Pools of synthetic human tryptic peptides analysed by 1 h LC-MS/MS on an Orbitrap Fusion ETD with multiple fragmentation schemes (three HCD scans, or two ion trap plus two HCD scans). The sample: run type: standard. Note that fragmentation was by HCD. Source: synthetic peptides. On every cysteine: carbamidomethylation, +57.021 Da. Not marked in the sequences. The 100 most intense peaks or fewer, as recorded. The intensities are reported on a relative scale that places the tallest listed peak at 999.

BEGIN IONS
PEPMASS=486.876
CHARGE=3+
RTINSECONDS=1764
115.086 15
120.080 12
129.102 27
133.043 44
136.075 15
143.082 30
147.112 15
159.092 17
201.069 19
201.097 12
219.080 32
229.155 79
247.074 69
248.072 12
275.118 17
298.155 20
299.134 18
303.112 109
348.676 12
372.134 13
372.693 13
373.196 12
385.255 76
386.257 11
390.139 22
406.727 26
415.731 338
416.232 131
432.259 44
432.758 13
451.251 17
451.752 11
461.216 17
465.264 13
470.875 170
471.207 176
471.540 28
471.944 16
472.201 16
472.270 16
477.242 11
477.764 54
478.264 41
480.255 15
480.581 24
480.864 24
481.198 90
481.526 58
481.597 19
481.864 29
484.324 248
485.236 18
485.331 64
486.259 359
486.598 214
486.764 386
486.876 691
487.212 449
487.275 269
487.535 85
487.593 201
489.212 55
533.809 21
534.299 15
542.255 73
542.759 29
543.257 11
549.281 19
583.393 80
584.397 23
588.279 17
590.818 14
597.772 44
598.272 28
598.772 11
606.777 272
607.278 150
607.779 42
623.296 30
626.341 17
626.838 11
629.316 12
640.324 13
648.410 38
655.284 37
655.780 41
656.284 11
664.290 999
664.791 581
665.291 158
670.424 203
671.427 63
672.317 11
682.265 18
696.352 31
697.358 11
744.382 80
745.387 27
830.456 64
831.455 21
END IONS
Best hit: MDENSWFNKCK - 0.99
Share of listed intensity explained: 47%
Neutral mass: 1457.606 Da
Residues the ladder does not order: S5-W6, N8-C10
Fragment ions: 120.080 -> immonium F | 129.102 -> y1-H2O | 133.043 -> immonium C(cam) | 147.112 -> y1 | 159.092 -> immonium W | 219.080 -> a2 | 247.074 -> b2 | 348.676 -> y5++ | 481.198 -> prec-NH3+++ | 485.236 -> y7++ | 486.876 -> prec+++ | 487.212 -> prec+++ 13C | 542.255 -> y8++ | 542.759 -> y8++ 13C | 543.257 -> y8++ 13C2 | 549.281 -> y4 | 597.772 -> y9-H2O++ | 598.272 -> y9-H2O++ 13C | 598.772 -> y9-H2O++ 13C2 | 606.777 -> y9++ | 607.278 -> y9++ 13C | 607.779 -> y9++ 13C2 | 655.284 -> y10-H2O++ | 655.780 -> y10-NH3++ | 656.284 -> y10-NH3++ 13C | 664.290 -> y10++ | 664.791 -> y10++ 13C | 665.291 -> y10++ 13C2 | 696.352 -> y5 | 697.358 -> y5 13C